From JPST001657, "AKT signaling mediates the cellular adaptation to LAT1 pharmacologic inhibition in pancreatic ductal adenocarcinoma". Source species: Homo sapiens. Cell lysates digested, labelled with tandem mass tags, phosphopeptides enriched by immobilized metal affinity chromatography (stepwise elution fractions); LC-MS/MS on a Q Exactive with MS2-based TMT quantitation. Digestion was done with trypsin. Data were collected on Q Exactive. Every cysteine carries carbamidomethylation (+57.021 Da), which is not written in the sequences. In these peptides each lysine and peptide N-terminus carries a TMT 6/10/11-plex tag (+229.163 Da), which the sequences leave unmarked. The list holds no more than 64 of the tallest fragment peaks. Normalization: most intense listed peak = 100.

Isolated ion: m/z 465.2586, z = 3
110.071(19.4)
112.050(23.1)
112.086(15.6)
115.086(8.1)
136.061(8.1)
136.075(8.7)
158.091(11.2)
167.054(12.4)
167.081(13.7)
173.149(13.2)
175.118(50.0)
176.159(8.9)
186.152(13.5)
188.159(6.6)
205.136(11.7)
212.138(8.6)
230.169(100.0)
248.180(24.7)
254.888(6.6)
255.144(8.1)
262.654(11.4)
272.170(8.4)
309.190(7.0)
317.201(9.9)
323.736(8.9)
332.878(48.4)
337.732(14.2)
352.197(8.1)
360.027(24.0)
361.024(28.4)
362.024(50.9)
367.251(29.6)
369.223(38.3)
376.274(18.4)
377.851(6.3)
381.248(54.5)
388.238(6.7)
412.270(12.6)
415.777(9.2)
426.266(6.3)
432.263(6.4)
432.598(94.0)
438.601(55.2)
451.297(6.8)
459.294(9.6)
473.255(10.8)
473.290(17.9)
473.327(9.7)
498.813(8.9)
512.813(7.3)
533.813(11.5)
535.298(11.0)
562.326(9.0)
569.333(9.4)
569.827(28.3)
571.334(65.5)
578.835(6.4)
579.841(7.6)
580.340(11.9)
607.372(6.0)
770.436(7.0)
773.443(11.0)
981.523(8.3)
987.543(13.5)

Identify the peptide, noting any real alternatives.
SKSPS[+79.9663]PPR (98%)

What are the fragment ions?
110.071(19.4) n/a
112.050(23.1) n/a
112.086(15.6) immonium R-NH3
115.086(8.1) n/a
136.061(8.1) n/a
136.075(8.7) n/a
158.091(11.2) y1-NH3
167.054(12.4) n/a
167.081(13.7) n/a
173.149(13.2) n/a
175.118(50.0) y1
176.159(8.9) n/a
186.152(13.5) n/a
188.159(6.6) n/a
205.136(11.7) n/a
212.138(8.6) n/a
230.169(100.0) tag ion
248.180(24.7) n/a
254.888(6.6) n/a
255.144(8.1) y2-NH3
262.654(11.4) n/a
272.170(8.4) y2
309.190(7.0) n/a
317.201(9.9) b1
323.736(8.9) n/a
332.878(48.4) n/a
337.732(14.2) b2++
352.197(8.1) y3-NH3
360.027(24.0) n/a
361.024(28.4) n/a
362.024(50.9) n/a
367.251(29.6) n/a
369.223(38.3) y3
376.274(18.4) n/a
377.851(6.3) n/a
381.248(54.5) b3++
388.238(6.7) n/a
412.270(12.6) n/a
415.777(9.2) n/a
426.266(6.3) n/a
432.263(6.4) n/a
432.598(94.0) prec-H3PO4+++
438.601(55.2) n/a
451.297(6.8) n/a
459.294(9.6) n/a
473.255(10.8) n/a
473.290(17.9) n/a
473.327(9.7) n/a
498.813(8.9) n/a
512.813(7.3) b6-H3PO4++
533.813(11.5) n/a
535.298(11.0) y5-H3PO4
562.326(9.0) n/a
569.333(9.4) n/a
569.827(28.3) n/a
571.334(65.5) n/a
578.835(6.4) n/a
579.841(7.6) n/a
580.340(11.9) n/a
607.372(6.0) n/a
770.436(7.0) n/a
773.443(11.0) n/a
981.523(8.3) n/a
987.543(13.5) n/a